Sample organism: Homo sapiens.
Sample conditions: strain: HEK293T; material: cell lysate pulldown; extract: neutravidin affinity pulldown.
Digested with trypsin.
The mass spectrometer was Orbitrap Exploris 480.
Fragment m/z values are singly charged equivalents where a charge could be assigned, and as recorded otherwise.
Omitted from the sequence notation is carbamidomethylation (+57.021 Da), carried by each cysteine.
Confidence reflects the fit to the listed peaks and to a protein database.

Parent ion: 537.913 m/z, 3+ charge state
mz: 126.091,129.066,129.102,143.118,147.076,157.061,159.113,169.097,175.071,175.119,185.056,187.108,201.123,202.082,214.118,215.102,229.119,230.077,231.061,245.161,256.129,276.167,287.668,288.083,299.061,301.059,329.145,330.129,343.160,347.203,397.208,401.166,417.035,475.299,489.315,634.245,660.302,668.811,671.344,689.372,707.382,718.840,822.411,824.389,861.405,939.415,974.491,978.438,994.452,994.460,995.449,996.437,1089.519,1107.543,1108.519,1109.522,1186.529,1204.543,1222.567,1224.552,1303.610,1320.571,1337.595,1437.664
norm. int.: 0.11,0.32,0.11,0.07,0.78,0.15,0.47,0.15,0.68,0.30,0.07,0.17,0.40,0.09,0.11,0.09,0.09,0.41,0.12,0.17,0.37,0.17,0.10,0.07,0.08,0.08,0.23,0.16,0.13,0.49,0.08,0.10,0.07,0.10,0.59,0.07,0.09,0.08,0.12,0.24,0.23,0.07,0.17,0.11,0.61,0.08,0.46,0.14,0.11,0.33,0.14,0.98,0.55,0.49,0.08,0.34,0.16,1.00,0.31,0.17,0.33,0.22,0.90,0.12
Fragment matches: nothing assigned
Top candidate: no peptide assigned